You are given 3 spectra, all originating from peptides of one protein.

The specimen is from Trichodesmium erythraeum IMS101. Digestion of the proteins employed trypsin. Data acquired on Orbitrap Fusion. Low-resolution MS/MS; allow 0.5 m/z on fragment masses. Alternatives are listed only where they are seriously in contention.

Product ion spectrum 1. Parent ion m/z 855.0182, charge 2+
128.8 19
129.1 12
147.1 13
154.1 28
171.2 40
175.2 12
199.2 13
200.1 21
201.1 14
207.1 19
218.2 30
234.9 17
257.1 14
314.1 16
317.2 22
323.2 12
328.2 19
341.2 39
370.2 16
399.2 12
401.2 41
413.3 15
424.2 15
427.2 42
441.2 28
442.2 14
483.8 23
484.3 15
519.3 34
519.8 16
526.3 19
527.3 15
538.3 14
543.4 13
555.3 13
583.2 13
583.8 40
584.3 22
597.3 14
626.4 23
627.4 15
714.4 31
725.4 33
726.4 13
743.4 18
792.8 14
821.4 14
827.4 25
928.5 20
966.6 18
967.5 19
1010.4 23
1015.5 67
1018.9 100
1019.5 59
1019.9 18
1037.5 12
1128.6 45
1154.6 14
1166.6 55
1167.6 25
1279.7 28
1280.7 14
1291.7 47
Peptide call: KGAALNAVQIAELLVAK
How sure: confident
Annotated peaks:
147.1 → y1
218.2 → y2
317.2 → y3
543.4 → y5
743.4 → y7
1154.6 → y11
257.1 → b3
328.2 → b4
441.2 → b5
555.3 → b6
626.4 → b7
725.4 → b8
427.2 → b9²⁺
966.6 → b10
1037.5 → b11
519.3 → b11²⁺
1166.6 → b12
583.8 → b12²⁺
1279.7 → b13
129.1 → y1-H2O
200.1 → y2-H2O
967.5 → y9-NH3
424.2 → b5-NH3
538.3 → b6-NH3
413.3 → a5 or y4-NH3
483.8 → b10²⁺ or y9-H2O²⁺
726.4 → b8 iso1
1167.6 → b12 iso1
1280.7 → b13 iso1

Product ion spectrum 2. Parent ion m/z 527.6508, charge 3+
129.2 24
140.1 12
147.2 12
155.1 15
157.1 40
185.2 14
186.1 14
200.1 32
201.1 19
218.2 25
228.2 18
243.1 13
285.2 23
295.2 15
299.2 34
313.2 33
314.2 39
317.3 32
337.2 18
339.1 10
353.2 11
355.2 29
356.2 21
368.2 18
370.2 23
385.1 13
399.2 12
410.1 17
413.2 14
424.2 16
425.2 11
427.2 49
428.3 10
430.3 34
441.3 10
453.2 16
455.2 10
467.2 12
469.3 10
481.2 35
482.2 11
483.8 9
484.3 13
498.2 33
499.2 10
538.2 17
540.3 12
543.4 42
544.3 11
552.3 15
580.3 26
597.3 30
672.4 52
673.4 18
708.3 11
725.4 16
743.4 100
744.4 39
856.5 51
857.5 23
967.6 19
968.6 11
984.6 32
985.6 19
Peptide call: GAALNAVQIAELLVAK
How sure: confident
Annotated peaks:
147.2 → y1
218.2 → y2
317.3 → y3
430.3 → y4
543.4 → y5
672.4 → y6
743.4 → y7
856.5 → y8
984.6 → y9
200.1 → b3
313.2 → b4
427.2 → b5
498.2 → b6
597.3 → b7
725.4 → b8
455.2 → b10²⁺
299.2 → y3-H2O
967.6 → y9-NH3
295.2 → b4-H2O
481.2 → b6-NH3
580.3 → b7-NH3
285.2 → a4
399.2 → a5
428.3 → b5 iso1
482.2 → b6-NH3 iso1
499.2 → b6 iso1
544.3 → y5 iso1
673.4 → y6 iso1
744.4 → y7 iso1
857.5 → y8 iso1
968.6 → y9-NH3 iso1
985.6 → y9 iso1

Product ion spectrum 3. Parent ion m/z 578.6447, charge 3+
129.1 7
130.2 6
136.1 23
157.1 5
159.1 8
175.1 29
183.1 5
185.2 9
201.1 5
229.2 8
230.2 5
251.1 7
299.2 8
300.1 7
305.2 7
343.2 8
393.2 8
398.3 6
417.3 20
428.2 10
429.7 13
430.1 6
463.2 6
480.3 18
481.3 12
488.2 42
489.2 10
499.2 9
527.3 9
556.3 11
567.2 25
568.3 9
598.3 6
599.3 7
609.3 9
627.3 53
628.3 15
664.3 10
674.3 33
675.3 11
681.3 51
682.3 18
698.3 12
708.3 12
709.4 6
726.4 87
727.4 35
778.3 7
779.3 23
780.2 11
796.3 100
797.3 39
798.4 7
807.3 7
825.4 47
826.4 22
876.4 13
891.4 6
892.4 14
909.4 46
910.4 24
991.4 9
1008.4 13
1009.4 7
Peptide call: KAVEAGAVVIDNSSAFR
How sure: confident
Annotated peaks:
175.1 → y1
393.2 → y3
480.3 → y4
567.2 → y5
681.3 → y6
796.3 → y7
909.4 → y8
1008.4 → y9
299.2 → b3
428.2 → b4
499.2 → b5
556.3 → b6
627.3 → b7
726.4 → b8
825.4 → b9
527.3 → b11²⁺
157.1 → y1-H2O
305.2 → y2-NH3
463.2 → y4-NH3
664.3 → y6-NH3
778.3 → y7-H2O
779.3 → y7-NH3
891.4 → y8-H2O
892.4 → y8-NH3
183.1 → b2-NH3
708.3 → b8-H2O
599.3 → a7
609.3 → b7-H2O or y12-H2O²⁺
568.3 → y5 iso1
628.3 → b7 iso1
682.3 → y6 iso1
727.4 → b8 iso1
780.2 → y7-NH3 iso1
797.3 → y7 iso1
826.4 → b9 iso1
910.4 → y8 iso1
1009.4 → y9 iso1

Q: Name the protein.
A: Aspartate-semialdehyde dehydrogenase (asd, Q118P3).

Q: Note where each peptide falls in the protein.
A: KAVEAGAVVIDNSSAFR (85-101), KGAALNAVQIAELLVAK (319-335), GAALNAVQIAELLVAK (320-335).

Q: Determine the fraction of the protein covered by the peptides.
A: 10% (34 of 345 residues).